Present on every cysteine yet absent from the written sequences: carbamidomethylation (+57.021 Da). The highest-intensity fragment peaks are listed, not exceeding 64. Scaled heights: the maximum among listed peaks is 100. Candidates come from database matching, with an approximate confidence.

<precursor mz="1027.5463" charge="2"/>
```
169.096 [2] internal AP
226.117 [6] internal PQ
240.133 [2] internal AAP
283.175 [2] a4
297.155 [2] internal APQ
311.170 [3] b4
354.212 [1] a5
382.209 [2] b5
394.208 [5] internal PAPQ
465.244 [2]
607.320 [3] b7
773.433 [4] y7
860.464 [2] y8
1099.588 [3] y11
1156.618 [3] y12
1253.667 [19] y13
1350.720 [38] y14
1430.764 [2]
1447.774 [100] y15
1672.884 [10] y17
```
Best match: AAAPAPQPPPGPAASPGSLLMR
ID confidence: 90%
PTMs: none
Formula: C91H148N26O26S
Precursor error: +0.1 ppm
Intensity explained: 98%
Bonds covered: 9 of 21
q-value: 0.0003
Source protein: E3 ubiquitin-protein ligase TRIM71 (Trim71, Q1PSW8)
Location: 160-181
Measured neutral mass: 2053.078 Da
Residues the ladder does not order: A1-P4, P6-Q7, P12-A14, P16-R22

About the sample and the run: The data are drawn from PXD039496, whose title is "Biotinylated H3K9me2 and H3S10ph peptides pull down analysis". Species of origin: Mus musculus. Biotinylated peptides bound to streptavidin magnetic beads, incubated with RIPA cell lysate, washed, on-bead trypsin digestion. The sample: strain: EGFP-SSC cell line; material: spermatogonial stem cell lysate; treatment: H3S10ph peptide bait; time: 48 h differentiation co-culture; extract: biotin-streptavidin peptide pull-down, on-bead digest. Proteins were subjected to digestion with trypsin. Instrument: Orbitrap Fusion Lumos. Peaks come from MaxQuant's processed lists, in which most multiply charged fragments are given as 1+.